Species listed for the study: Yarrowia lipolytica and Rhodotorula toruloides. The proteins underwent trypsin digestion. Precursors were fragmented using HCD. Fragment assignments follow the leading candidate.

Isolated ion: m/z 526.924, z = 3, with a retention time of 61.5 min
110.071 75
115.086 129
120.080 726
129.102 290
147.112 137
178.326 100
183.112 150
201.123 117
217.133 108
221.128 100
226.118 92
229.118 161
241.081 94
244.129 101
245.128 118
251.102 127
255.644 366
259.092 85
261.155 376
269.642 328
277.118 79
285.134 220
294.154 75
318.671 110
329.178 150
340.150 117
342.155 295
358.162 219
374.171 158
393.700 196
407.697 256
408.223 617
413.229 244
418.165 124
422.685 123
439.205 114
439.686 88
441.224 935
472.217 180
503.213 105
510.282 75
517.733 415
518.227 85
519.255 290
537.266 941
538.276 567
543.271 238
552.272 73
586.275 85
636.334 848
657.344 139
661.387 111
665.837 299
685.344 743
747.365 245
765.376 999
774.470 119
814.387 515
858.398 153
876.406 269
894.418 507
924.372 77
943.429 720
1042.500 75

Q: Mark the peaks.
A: 147.112 = y1 +K | 261.155 = y2 +N | 408.223 = y3 +F | 537.266 = y4 +E | 636.334 = y5 +V | 318.671 = y5++ | 765.376 = y6 +E | 894.418 = y7 +E | 285.134 = b2 +FH | 342.155 = b3 +G | 441.224 = b4 +V | 538.276 = b5 +P | 269.642 = b5++ | 685.344 = b6 +F | 814.387 = b7 +E | 407.697 = b7++ | 943.429 = b8 +E | 472.217 = b8++ | 1042.500 = b9 +V | 586.275 = b10++ +E | 129.102 = y1-H2O | 244.129 = y2-NH3 | 519.255 = y4-H2O | 747.365 = y6-H2O | 876.406 = y7-H2O | 413.229 = a4 | 510.282 = a5 | 201.123 = int EV-CO | 217.133 = int PF-CO | 229.118 = int EV | 241.081 = int EE-H2O | 245.128 = int PF | 259.092 = int EE | 277.118 = int FE | 294.154 = int HGV | 340.150 = int EEV-H2O | 358.162 = int EEV | 374.171 = int PFE | 503.213 = int PFEE | 110.071 = imm(H) | 120.080 = imm(F)

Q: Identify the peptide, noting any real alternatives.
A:
1. FHGVPFEEVEFNK [99%]

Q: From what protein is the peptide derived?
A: Sidoreflexin (AAT19DRAFT_16278, A0A2T0A692, Rhodotorula toruloides), residues 334 to 346 (not unique: other genes encoding it, 1).

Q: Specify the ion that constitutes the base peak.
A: Peak m/z 765.376 -> y6: the last 6 residues (EVEFNK), charge 1+.

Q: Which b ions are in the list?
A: b2, b3, b4, b5, b6, b7, b8, b9 and b10.

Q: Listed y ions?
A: y1, y2, y3, y4, y5, y6 and y7.